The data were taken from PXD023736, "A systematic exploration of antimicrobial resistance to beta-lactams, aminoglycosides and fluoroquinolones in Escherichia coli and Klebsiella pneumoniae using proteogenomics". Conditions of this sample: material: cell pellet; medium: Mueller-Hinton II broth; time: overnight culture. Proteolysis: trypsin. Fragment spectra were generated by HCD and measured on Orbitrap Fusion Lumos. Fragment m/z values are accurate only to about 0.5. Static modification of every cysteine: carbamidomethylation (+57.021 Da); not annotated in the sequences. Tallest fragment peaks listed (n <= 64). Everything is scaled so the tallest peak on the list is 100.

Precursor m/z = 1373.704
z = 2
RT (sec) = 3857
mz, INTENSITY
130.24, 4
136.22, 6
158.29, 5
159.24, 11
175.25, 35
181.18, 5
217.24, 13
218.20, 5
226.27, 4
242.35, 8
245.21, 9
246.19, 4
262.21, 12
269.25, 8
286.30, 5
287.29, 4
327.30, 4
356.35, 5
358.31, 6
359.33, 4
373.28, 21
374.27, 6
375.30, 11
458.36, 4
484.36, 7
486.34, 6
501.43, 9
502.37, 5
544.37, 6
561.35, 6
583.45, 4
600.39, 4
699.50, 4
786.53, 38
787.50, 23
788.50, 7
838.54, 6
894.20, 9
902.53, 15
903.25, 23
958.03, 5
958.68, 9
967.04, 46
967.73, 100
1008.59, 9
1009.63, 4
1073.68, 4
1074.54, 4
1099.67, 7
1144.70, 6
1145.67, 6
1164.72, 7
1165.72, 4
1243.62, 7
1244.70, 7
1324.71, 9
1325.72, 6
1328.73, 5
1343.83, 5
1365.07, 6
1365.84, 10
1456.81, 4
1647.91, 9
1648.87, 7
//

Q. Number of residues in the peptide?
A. 24 residues in total.

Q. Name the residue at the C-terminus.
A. Arginine [R].

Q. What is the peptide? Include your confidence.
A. MLQLNVDERPLICGVGLGGYWAER, probability 0.90

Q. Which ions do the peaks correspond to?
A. immonium Y = 136.22, y1-NH3 = 158.29, immonium W = 159.24, y1 = 175.25, a2 = 217.24, b2 = 245.21, y2-H2O = 286.30, b3-NH3 = 356.35, y3-NH3 = 358.31, b3 = 373.28, b3 iso1 = 374.27, y3 = 375.30, a4 = 458.36, b4 = 486.34, y4-NH3 = 544.37, y4 = 561.35, b5-NH3 = 583.45, b5 = 600.39, b6 = 699.50, a7 = 786.53, y7 = 838.54, y16^2 = 902.53, y17-H2O^2 = 958.03, y17^2 = 967.04, y9 = 1008.59, y9 iso1 = 1009.63, b9 = 1099.67, y11 = 1164.72, y11 iso1 = 1165.72, y12 = 1324.71, y12 iso1 = 1325.72, y15 = 1647.91, y15 iso1 = 1648.87

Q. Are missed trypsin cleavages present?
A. None.